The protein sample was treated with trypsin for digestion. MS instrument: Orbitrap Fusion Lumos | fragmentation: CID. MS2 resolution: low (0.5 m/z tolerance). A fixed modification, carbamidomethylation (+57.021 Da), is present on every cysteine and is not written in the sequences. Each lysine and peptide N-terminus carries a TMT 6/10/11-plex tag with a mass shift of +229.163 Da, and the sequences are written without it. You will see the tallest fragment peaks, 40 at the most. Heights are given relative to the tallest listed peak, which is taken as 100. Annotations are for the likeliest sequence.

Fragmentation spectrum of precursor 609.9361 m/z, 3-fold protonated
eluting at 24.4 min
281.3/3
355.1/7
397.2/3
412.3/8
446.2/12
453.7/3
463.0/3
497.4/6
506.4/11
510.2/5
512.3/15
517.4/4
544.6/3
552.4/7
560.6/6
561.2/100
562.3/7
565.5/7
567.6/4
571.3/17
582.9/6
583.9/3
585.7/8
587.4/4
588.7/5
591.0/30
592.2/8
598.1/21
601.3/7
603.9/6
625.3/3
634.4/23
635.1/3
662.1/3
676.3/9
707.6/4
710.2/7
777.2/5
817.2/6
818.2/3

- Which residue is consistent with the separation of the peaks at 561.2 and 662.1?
  Spacing 100.9 -> threonine (T), residue mass 101.0.

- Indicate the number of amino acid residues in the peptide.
  Residues: 14.

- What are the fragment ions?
  397.2	b1
506.4	y9²⁺
561.2	y5
562.3	y5 13C
585.7	b9-H3PO4²⁺
591.0	b3
634.4	b9²⁺
662.1	y6
777.2	y7
817.2	b5

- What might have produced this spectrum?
  S[+79.9663]PPPESM[+15.9949]DTPTSTR
Certainty: 0.85
Could also be: SPPPES[+79.9663]M[+15.9949]DTPTSTR, probability 0.10
These differ only in where the modification sits.

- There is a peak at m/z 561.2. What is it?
  The signal at m/z 561.2 is annotated y5: the last 5 residues (PTSTR), charge 1+.

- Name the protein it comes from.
  Proliferation marker protein Ki-67 (MKI67, P46013), residues 2105 to 2118.